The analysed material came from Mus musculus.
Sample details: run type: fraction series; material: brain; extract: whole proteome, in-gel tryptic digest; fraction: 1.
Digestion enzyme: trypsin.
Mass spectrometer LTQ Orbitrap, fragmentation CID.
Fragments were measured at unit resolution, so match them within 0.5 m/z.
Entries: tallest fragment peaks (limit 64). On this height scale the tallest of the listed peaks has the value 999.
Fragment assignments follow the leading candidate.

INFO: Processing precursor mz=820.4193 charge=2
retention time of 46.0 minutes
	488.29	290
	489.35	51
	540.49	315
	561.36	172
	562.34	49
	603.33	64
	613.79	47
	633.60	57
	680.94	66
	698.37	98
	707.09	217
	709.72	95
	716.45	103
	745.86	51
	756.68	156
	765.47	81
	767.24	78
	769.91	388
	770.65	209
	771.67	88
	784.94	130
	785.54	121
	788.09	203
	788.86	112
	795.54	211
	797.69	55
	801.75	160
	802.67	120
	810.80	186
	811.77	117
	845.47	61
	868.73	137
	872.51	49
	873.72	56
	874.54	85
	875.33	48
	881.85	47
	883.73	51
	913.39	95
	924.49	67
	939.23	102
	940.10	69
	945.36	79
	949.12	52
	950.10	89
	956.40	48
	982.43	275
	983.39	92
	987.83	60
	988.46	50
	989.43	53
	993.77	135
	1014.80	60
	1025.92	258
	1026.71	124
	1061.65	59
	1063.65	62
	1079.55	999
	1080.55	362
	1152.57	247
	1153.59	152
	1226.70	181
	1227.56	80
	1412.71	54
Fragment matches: y5 = 488.29; y6 +D = 603.33; y7 +L = 716.45; y8 +E = 845.47; y9 +H = 982.43; y10 +P = 1079.55; y10^2+ = 540.49; y11 +F = 1226.70; y11^2+ = 613.79; y12 +W = 1412.71; y12^2+ = 707.09; y13^2+ +V = 756.68; b4 = 561.36; b6 +PH = 795.54; b7 +E = 924.49; b9 +LD = 1152.57; y10-H2O = 1061.65; y5 isotope = 489.35; b4 isotope = 562.34; y9 isotope = 983.39; y10 isotope = 1080.55; b9 isotope = 1153.59; y11 isotope = 1227.56
ID: KVWFPHELDGQGAR
Match confidence: confident
Mods: none; Formula: C75H110N22O20; Calculated mass: 1638.8267 Da; Error: -1.6 ppm; Explained intensity: 50%; Cleavages seen: 9 of 13; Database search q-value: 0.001; Neutral mass: 1638.824 Da